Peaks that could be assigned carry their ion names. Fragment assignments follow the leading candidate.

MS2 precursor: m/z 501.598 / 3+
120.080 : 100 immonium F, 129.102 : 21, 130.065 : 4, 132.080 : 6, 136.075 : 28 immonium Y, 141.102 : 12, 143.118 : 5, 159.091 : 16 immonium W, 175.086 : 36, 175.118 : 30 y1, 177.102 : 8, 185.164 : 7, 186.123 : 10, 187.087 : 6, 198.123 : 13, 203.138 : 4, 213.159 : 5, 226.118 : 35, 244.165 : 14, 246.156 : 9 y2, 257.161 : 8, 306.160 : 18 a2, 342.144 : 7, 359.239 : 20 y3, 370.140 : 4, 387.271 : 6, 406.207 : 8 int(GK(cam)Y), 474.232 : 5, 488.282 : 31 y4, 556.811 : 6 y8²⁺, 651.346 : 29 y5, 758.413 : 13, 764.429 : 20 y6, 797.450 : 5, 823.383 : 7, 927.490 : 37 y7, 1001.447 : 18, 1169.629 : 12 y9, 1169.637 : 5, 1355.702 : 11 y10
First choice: FWGK(cam)YLYEIAR (50%); (cam)-FWGKYLYEIAR (40%)
Localization is not certain.
Taxon: Bos taurus

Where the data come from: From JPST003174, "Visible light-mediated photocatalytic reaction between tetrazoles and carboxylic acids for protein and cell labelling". Conditions of this sample: material: bovine serum albumin protein. The peptides result from digestion with trypsin. Method used for fragmentation: HCD.